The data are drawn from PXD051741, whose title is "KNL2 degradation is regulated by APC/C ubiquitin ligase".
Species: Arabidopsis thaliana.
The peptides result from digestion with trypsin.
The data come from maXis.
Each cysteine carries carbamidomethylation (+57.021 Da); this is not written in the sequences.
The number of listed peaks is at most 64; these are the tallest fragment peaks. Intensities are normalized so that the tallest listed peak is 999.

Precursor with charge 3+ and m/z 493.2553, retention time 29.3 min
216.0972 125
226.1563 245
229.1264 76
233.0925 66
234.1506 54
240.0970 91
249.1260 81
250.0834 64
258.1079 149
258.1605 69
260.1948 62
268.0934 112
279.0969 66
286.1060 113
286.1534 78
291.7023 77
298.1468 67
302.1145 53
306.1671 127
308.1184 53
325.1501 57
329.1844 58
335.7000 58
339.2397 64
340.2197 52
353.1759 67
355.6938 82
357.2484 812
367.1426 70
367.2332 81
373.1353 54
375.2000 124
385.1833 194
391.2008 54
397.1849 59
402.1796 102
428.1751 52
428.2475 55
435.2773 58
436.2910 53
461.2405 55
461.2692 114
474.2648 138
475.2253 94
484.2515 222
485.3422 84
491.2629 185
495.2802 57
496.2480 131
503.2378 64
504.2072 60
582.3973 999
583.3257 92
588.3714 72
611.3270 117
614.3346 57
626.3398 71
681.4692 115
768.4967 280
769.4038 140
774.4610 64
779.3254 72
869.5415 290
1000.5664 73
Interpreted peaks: [(260.1948, "y(2)"), (357.2484, "y(3)"), (485.3422, "y(4)"), (582.3973, "y(5)"), (291.7023, "y(5)++"), (681.4692, "y(6)"), (768.4967, "y(7)"), (869.5415, "y(8)"), (435.2773, "y(8)++"), (339.2397, "y(3)-H2O"), (340.2197, "y(3)-NH3"), (286.1060, "b(3)-H2O"), (373.1353, "b(4)-H2O"), (436.2910, "internal PKPL")]
Best candidate: DSTSSMTSVPKPLK - near certain
Formula: C62H108N16O23S
Error: -3.6 ppm
Matched intensity: 41%
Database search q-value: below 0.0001